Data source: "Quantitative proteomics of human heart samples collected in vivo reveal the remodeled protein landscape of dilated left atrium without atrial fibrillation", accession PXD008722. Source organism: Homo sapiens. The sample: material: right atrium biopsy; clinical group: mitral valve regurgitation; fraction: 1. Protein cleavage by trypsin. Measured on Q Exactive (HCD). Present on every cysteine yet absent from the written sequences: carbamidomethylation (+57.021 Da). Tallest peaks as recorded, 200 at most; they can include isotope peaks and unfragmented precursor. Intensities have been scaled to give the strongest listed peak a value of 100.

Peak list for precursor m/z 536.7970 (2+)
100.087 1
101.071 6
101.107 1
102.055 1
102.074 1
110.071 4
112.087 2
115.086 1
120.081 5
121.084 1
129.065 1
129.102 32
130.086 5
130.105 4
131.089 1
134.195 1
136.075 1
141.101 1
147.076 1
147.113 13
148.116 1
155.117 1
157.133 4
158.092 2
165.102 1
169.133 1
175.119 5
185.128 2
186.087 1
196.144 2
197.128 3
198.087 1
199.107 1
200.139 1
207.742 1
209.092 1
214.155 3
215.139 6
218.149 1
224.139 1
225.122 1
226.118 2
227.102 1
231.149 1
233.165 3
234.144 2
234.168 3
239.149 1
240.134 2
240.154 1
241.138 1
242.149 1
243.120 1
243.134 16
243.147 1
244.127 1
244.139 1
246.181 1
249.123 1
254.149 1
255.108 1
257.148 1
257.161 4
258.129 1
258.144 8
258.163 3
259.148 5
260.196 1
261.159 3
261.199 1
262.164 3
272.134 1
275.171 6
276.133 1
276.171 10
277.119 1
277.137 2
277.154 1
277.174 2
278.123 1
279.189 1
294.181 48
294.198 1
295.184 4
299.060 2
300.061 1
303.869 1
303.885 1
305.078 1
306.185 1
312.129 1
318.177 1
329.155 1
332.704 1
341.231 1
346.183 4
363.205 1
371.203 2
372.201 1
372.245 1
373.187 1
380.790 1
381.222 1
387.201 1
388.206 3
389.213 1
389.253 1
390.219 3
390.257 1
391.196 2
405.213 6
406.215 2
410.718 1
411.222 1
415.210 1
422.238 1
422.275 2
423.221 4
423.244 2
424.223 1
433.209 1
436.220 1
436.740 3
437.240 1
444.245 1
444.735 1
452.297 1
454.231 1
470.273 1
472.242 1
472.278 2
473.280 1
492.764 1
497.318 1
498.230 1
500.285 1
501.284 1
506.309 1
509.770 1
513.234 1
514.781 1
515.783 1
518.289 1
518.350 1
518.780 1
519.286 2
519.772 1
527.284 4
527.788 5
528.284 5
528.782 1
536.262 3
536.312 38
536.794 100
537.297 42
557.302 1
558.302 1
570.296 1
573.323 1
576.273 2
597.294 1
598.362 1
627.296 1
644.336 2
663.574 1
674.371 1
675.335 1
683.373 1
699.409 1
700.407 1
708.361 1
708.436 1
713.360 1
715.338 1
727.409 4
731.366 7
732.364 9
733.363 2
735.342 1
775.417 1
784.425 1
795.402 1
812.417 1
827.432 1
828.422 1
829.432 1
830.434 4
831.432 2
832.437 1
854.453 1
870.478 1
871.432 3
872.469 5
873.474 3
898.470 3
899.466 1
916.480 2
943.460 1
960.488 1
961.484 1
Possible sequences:
1) ALRGVTEGNR | 0.99
Modified residues: none
Formula: C43H77N17O15
Matched intensity: 35%
Bonds covered: 8 of 9
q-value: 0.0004
Precursor neutral mass: 1071.579 Da
Order not fixed by the main ion series: A1-L2
Identified fragments:
102.06: Imm-E
112.09: Imm-R-NH3
157.13: a(2)
158.09: y(1)-NH3
175.12: y(1)
185.13: b(2)
272.13: y(2)-NH3
329.16: y(3)-NH3
341.23: b(3)
346.18: y(3)
381.22: b(4)-NH3
436.22: y(8)-NH3 2+
444.74: y(8) 2+
492.76: y(9)-NH3 2+
497.32: b(5)
527.79: prec-H2O 2+
528.28: prec-H2O 2+ isotope
528.78: prec-H2O 2+ 2nd isotope
536.79: prec 2+
537.30: prec 2+ isotope
576.27: y(5)
598.36: b(6)
675.34: y(6)
715.34: y(7)-NH3
727.41: b(7)
732.36: y(7)
733.36: y(7) isotope
784.43: b(8)
870.48: a(9)
871.43: y(8)-NH3
898.47: b(9)
899.47: b(9) isotope